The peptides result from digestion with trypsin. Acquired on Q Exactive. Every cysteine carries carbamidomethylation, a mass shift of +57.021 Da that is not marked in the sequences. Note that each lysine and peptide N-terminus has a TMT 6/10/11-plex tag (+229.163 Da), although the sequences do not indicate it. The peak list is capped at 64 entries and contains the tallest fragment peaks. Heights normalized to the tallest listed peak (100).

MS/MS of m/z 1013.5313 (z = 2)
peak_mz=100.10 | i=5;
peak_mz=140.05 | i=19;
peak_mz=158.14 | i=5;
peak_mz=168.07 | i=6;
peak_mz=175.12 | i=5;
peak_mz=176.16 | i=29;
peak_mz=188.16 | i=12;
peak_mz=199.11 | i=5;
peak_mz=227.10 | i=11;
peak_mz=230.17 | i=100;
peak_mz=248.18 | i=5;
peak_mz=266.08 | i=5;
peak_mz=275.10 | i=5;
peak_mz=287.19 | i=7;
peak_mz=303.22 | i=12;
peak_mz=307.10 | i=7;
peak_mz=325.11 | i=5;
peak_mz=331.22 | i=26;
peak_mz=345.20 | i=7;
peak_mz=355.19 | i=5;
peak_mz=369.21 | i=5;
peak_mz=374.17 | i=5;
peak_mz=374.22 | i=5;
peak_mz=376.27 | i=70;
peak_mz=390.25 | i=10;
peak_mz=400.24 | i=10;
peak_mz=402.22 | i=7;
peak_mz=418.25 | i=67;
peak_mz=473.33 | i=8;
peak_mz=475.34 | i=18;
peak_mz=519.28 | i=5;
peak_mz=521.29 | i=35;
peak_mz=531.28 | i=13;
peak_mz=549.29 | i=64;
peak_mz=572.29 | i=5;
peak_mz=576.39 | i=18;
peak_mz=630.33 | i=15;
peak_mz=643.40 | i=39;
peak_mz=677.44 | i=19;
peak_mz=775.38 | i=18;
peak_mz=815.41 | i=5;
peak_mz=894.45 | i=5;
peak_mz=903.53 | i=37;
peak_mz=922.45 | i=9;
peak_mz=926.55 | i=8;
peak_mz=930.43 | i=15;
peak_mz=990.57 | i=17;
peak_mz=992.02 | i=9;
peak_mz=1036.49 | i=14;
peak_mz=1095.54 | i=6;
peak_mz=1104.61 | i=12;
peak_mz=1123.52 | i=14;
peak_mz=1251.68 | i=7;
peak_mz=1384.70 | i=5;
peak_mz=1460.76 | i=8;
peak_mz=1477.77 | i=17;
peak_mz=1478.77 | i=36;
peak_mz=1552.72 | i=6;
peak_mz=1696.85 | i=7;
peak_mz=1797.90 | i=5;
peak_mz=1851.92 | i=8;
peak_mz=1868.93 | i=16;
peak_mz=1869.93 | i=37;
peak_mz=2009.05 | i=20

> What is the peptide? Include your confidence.
1. TSMPEFNSPETTVK: confident

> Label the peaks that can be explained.
199.11 internal PE-28, 227.10 internal PE, 230.17 cleaved tag, 303.22 a1, 331.22 b1, 374.17 internal PEF, 376.27 y1, 390.25 a2, 400.24 b2-18, 418.25 b2, 475.34 y2, 521.29 a3, 531.28 b3-18, 549.29 b3, 576.39 y3, 677.44 y4, 775.38 b5, 894.45 a6, 903.53 y6, 922.45 b6, 990.57 y7, 1036.49 b7, 1095.54 a8, 1104.61 y8, 1123.52 b8, 1251.68 y9, 1477.77 y11

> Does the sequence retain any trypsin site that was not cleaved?
None were missed.

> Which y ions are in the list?
y1, y2, y3, y4, y6, y7, y8, y9 and y11.